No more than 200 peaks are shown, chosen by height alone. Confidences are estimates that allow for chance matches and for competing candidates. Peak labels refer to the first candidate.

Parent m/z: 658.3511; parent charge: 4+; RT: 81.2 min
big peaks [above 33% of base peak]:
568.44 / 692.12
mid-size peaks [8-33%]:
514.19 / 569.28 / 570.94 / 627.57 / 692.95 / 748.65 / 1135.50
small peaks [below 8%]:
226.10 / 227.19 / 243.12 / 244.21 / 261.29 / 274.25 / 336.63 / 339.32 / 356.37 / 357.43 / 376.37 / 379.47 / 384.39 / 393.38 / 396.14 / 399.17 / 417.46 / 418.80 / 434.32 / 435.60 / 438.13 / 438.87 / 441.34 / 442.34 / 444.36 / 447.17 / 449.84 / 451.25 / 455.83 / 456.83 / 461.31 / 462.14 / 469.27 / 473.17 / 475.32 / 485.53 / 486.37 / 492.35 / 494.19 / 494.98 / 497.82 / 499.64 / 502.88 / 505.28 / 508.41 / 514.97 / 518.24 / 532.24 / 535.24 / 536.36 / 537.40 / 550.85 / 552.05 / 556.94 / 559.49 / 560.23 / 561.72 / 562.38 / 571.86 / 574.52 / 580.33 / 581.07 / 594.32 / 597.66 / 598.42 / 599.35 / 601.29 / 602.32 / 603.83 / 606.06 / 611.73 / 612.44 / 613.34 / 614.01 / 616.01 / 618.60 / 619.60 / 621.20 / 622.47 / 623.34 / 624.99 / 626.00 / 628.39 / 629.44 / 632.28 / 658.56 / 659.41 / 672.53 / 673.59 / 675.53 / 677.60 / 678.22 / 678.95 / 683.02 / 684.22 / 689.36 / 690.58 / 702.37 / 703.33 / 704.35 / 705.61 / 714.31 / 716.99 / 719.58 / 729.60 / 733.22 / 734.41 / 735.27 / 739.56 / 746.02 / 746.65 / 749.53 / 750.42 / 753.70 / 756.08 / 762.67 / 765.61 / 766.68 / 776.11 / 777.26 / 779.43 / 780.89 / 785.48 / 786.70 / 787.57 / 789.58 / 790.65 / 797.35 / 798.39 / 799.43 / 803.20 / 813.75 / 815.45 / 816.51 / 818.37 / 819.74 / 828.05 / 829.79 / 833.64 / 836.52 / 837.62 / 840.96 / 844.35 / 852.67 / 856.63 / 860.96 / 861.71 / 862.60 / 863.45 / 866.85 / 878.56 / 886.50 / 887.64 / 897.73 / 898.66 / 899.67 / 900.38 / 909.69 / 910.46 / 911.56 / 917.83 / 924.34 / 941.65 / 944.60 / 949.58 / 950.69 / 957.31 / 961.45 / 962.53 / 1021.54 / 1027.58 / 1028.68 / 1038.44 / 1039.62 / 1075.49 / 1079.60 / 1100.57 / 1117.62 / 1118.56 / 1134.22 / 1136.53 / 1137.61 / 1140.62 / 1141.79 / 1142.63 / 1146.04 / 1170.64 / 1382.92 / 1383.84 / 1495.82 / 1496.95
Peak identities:
y3 +C[+57.0215]VR	434.32
y4 +T	535.24
y6 +M[+15.9949]D	797.35
y7 +L	910.46
y7++	455.83
y9 +PQ	1135.50
y9++	568.44
y10++ +I	624.99
b5++	449.84
b6 +E	1027.58
b6++	514.19
b7 +I	1140.62
b7++	570.94
b8++ +L	627.57
b9++ +E	692.12
b10++ +I	748.65
y9-H2O++	559.49
b9-H2O++	683.02
y6 isotope	798.39
y7 isotope	911.56
b6 isotope	1028.68
y9 isotope	1136.53
b7 isotope	1141.79
Leading candidate: [+304.2054]-HTEILEILEIPQLM[+15.9949]DTC[+57.0215]VR - secure
Backbone bonds with an ion: 10 of 18; Measured neutral mass: 2629.375 Da; Residues the ladder does not order: H1-L5, P11-Q12, M14-D15, C17-R19

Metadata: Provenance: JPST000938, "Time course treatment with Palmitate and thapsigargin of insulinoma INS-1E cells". Source species: Rattus rattus. Peptides were generated by digestion with trypsin. Recorded with CID fragmentation (instrument: LTQ Orbitrap Velos). Fragment m/z values are accurate only to about 0.5.